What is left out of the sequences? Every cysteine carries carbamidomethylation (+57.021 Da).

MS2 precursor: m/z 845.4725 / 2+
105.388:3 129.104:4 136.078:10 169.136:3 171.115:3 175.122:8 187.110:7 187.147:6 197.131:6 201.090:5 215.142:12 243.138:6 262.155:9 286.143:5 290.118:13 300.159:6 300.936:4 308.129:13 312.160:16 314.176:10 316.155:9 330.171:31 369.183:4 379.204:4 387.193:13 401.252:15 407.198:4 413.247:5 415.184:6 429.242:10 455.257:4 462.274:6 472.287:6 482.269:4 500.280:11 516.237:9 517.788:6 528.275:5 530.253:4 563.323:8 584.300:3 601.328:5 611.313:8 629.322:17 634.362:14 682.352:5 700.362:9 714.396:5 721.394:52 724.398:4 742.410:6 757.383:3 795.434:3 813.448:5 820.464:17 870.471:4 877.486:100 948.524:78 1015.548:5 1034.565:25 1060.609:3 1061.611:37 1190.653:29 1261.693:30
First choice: LTDVAELAGVSATTVSR (prob. 0.90)
PTMs: none
Monoisotopic mass: 1688.8945 Da
Error: +21.3 ppm
Intensity explained: 78%
Cleavages seen: 14 of 16
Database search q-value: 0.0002
Residues the ladder does not order: L1-T2, T14-V15
Labelled peaks: 171.115 [int. VA], 175.122 [y1], 187.110 [int. VS], 187.147 [a2], 197.131 [b2-H2O], 201.090 [int. AE], 215.142 [b2], 243.138 [int. EL], 262.155 [y2], 286.143 [int. DVA], 300.159 [int. VAE], 312.160 [b3-H2O], 314.176 [int. AEL], 316.155 [int. TDV], 330.171 [b3], 387.193 [int. TDVA], 413.247 [int. VAEL], 429.242 [b4], 462.274 [y4], 472.287 [a5], 482.269 [b5-H2O], 500.280 [b5], 563.323 [y5], 601.328 [a6], 611.313 [b6-H2O], 629.322 [b6], 634.362 [y6], 721.394 [y7], 724.398 [b7-H2O], 742.410 [b7], 795.434 [b8-H2O], 813.448 [b8], 820.464 [y8], 870.471 [b9], 877.486 [y9], 948.524 [y10], 1061.611 [y11], 1190.653 [y12], 1261.693 [y13]

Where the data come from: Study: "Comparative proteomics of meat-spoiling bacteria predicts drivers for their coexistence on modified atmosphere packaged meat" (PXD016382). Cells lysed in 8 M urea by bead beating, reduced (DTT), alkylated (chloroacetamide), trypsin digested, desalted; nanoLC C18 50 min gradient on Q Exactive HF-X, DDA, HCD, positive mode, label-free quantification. Recorded for this sample: material: bacterial cells; medium: meat simulation medium; time: exponential growth phase. The proteins underwent trypsin digestion. Spectra were acquired by HCD fragmentation; the instrument was Q Exactive HF-X.